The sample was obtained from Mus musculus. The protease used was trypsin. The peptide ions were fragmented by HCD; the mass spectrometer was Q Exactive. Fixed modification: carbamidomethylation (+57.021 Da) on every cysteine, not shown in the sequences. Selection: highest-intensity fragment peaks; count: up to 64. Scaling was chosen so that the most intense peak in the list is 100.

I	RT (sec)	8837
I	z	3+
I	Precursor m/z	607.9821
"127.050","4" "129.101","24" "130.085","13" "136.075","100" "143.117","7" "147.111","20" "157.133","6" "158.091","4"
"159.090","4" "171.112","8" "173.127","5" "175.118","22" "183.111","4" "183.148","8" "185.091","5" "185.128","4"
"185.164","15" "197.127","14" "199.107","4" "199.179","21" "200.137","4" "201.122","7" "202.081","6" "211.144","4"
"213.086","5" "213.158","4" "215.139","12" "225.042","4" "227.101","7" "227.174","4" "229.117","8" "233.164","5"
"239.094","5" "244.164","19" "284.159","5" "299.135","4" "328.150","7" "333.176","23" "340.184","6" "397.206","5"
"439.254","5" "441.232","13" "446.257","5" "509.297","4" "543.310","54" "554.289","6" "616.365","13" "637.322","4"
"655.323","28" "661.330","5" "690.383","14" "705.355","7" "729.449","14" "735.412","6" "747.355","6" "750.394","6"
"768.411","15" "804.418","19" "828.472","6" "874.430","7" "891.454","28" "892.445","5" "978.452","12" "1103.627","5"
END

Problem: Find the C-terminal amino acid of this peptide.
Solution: The residue is lysine (K).

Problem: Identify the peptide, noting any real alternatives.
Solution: TPEIVDLYSNFPIGEK [0.99]

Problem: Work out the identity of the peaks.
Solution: [(129.101, "y1-H2O"), (130.085, "y1-NH3"), (136.075, "imm(Y)"), (147.111, "y1"), (171.112, "a2"), (183.148, "int PI-CO"), (185.164, "int IV-CO"), (199.107, "b2"), (201.122, "int DL-CO"), (202.081, "int SN"), (211.144, "int PI"), (213.158, "int IV"), (227.101, "int PE"), (229.117, "int DL"), (328.150, "b3"), (333.176, "y3"), (340.184, "int PEI"), (397.206, "int PIGE"), (439.254, "int PEIV"), (441.232, "b4"), (446.257, "y4"), (543.310, "y5"), (637.322, "b6-H2O"), (655.323, "b6"), (690.383, "y6"), (750.394, "b7-H2O"), (768.411, "b7"), (804.418, "y7"), (874.430, "y8-NH3"), (891.454, "y8")]

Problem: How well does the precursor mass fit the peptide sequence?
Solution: The calculated value is m/z 607.9805, and the resulting error is +2.7 ppm.

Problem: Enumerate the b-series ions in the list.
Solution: b2, b3, b4, b6 and b7.

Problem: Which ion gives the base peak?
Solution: m/z: 136.075 | Ion: imm(Y) | Description: the immonium ion of tyrosine